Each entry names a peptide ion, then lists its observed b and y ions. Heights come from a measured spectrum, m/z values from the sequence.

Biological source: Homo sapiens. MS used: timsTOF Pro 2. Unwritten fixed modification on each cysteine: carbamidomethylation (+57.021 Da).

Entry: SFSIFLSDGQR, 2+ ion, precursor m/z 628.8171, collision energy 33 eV
Peak: 322.140 / 53 b3
Peak: 360.199 / 21 y3
Peak: 475.226 / 57 y4
Peak: 562.258 / 52 y5
Peak: 582.292 / 63 b5
Peak: 675.342 / 100 y6
Peak: 822.410 / 64 y7
Peak: 935.495 / 32 y8
Peak: 1022.527 / 67 y9
Peak: 1082.515 / 56 b10

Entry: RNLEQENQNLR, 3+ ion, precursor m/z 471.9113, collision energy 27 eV
Peak: 288.203 / 53 y2
Peak: 384.235 / 99 b3
Peak: 402.246 / 53 y3
Peak: 442.715 / 62 b7^2
Peak: 506.744 / 31 b8^2
Peak: 513.278 / 100 b4
Peak: 530.305 / 64 y4
Peak: 629.313 / 7 y10^2
Peak: 641.337 / 45 b5
Peak: 644.347 / 55 y5
Peak: 770.379 / 44 b6
Peak: 773.390 / 43 y6
Peak: 884.422 / 25 b7
Peak: 901.449 / 56 y7
Peak: 1012.481 / 13 b8

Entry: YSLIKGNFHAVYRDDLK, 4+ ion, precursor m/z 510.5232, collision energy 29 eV
Peak: 251.103 / 48 b2
Peak: 260.197 / 35 y2
Peak: 364.187 / 28 b3
Peak: 375.224 / 13 y3
Peak: 454.745 / 55 y7^2
Peak: 490.264 / 27 y8^2
Peak: 558.793 / 39 y9^2
Peak: 632.328 / 64 y10^2
Peak: 646.352 / 72 y5
Peak: 662.387 / 17 b6
Peak: 689.349 / 55 y11^2
Peak: 697.367 / 82 b12^2
Peak: 717.860 / 40 y12^2
Peak: 776.430 / 26 b7
Peak: 781.907 / 81 y13^2
Peak: 809.415 / 85 y6
Peak: 838.449 / 43 y14^2
Peak: 908.484 / 34 y7
Peak: 923.499 / 28 b8
Peak: 938.507 / 39 y16^2
Peak: 979.521 / 100 y8
Peak: 1116.580 / 26 y9
Peak: 1377.691 / 15 y11
Peak: 1434.712 / 18 y12

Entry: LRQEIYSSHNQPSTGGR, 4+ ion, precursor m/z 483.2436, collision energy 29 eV
Peak: 289.162 / 90 y3
Peak: 398.251 / 70 b3
Peak: 520.747 / 82 y10^2
Peak: 527.294 / 49 b4
Peak: 574.294 / 100 y6
Peak: 614.807 / 90 b10^2
Peak: 640.378 / 83 b5
Peak: 702.337 / 66 y13^2
Peak: 803.441 / 42 b6
Peak: 953.455 / 37 y9
Peak: 977.505 / 54 b8

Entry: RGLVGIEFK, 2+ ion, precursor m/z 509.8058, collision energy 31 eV
Peak: 294.181 / 17 y2
Peak: 423.224 / 24 y3
Peak: 426.282 / 20 b4
Peak: 483.304 / 30 b5
Peak: 593.329 / 16 y5
Peak: 596.388 / 31 b6
Peak: 692.398 / 9 y6
Peak: 725.430 / 100 b7
Peak: 805.482 / 13 y7
Peak: 862.503 / 8 y8
Peak: 872.499 / 13 b8

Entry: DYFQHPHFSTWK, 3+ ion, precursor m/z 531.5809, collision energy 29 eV
Peak: 333.192 / 60 y2
Peak: 403.203 / 84 y6^2
Peak: 426.166 / 67 b3
Peak: 434.240 / 57 y3
Peak: 451.730 / 58 y7^2
Peak: 520.259 / 46 y8^2
Peak: 521.272 / 40 y4
Peak: 580.251 / 50 b9^2
Peak: 584.288 / 93 y9^2
Peak: 657.823 / 71 y10^2
Peak: 668.340 / 37 y5
Peak: 691.283 / 76 b5
Peak: 739.354 / 95 y11^2
Peak: 805.399 / 65 y6
Peak: 902.452 / 100 y7
Peak: 1039.511 / 34 y8

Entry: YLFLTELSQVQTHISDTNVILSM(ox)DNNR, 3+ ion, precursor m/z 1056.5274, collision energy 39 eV
Peak: 489.737 / 55 y8^2
Peak: 537.307 / 100 b4
Peak: 638.355 / 47 b5
Peak: 665.267 / 16 y5
Peak: 752.299 / 46 y6
Peak: 865.383 / 85 y7
Peak: 872.918 / 57 y15^2
Peak: 880.482 / 26 b7
Peak: 938.478 / 56 b16^2
Peak: 978.467 / 51 y8
Peak: 989.002 / 23 b17^2
Peak: 1037.005 / 69 y18^2
Peak: 1046.023 / 60 b18^2
Peak: 1095.557 / 53 b19^2
Peak: 1101.034 / 55 y19^2
Peak: 1144.550 / 87 y20^2
Peak: 1152.099 / 49 b20^2
Peak: 1194.641 / 29 b10
Peak: 1201.092 / 32 y21^2
Peak: 1265.614 / 43 y22^2
Peak: 1316.138 / 43 y23^2
Peak: 1322.699 / 18 b11

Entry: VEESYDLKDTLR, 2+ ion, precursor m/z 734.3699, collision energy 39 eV
Peak: 229.118 / 34 b2
Peak: 288.203 / 30 y2
Peak: 358.161 / 61 b3
Peak: 389.251 / 52 y3
Peak: 445.193 / 45 b4
Peak: 504.278 / 100 y4
Peak: 632.373 / 74 y5
Peak: 723.283 / 36 b6
Peak: 745.457 / 92 y6
Peak: 836.367 / 37 b7
Peak: 860.484 / 69 y7
Peak: 1023.547 / 64 y8
Peak: 1079.489 / 24 b9
Peak: 1110.579 / 57 y9
Peak: 1180.537 / 20 b10
Peak: 1239.622 / 23 y10
Peak: 1293.621 / 35 b11
Peak: 1368.664 / 24 y11

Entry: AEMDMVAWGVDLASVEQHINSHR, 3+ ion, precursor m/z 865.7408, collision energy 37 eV
Peak: 446.231 / 40 y7^2
Peak: 447.154 / 26 b4
Peak: 513.253 / 38 y4
Peak: 578.195 / 24 b5
Peak: 626.337 / 29 y5
Peak: 677.263 / 31 b6
Peak: 748.300 / 30 b7
Peak: 831.421 / 100 y15^2
Peak: 924.461 / 50 y16^2
Peak: 934.380 / 55 b8
Peak: 959.980 / 97 y17^2
Peak: 991.401 / 36 b9
Peak: 1009.514 / 28 y18^2
Peak: 1020.497 / 21 y8
Peak: 1075.034 / 34 y19^2
Peak: 1090.470 / 5 b10
Peak: 1119.565 / 19 y9
Peak: 1132.547 / 44 y20^2
Peak: 1198.068 / 33 y21^2
Peak: 1505.745 / 24 y13

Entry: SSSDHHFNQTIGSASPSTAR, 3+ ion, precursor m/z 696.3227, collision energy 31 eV
Peak: 309.664 / 88 y6^2
Peak: 473.751 / 48 y10^2
Peak: 531.289 / 49 y5
Peak: 571.237 / 79 b10^2
Peak: 618.321 / 51 y6
Peak: 627.779 / 68 b11^2
Peak: 651.248 / 10 b6
Peak: 656.289 / 56 b12^2
Peak: 689.358 / 51 y7
Peak: 699.805 / 55 b13^2
Peak: 735.324 / 88 b14^2
Peak: 776.390 / 58 y8
Peak: 778.840 / 61 b15^2
Peak: 798.317 / 54 b7
Peak: 827.366 / 69 b16^2
Peak: 833.411 / 100 y9
Peak: 946.495 / 40 y10
Peak: 1040.418 / 39 b9
Peak: 1047.543 / 42 y11
Peak: 1141.466 / 97 b10

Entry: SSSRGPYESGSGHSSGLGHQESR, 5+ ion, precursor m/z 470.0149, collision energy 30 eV
Peak: 262.151 / 25 y2
Peak: 328.659 / 51 y5^2
Peak: 391.194 / 30 y3
Peak: 418.204 / 22 b4
Peak: 475.226 / 33 b5
Peak: 476.212 / 13 b9^2
Peak: 485.739 / 52 y9^2
Peak: 504.723 / 17 b10^2
Peak: 519.252 / 100 y4
Peak: 529.255 / 29 y10^2
Peak: 597.784 / 35 y11^2
Peak: 626.295 / 22 y12^2
Peak: 656.311 / 29 y5
Peak: 669.811 / 26 y13^2
Peak: 698.322 / 33 y14^2
Peak: 713.333 / 45 y6
Peak: 735.342 / 6 b7
Peak: 741.838 / 41 y15^2
Peak: 760.822 / 30 b16^2
Peak: 806.359 / 33 y16^2
Peak: 826.417 / 21 y7
Peak: 864.385 / 20 b8
Peak: 883.438 / 16 y8
Peak: 914.404 / 27 b19^2
Peak: 936.417 / 18 y18^2
Peak: 951.417 / 12 b9
Peak: 970.470 / 42 y9
Peak: 978.433 / 43 b20^2
Peak: 1008.438 / 18 b10
Peak: 1057.502 / 46 y10
Peak: 1251.583 / 18 y12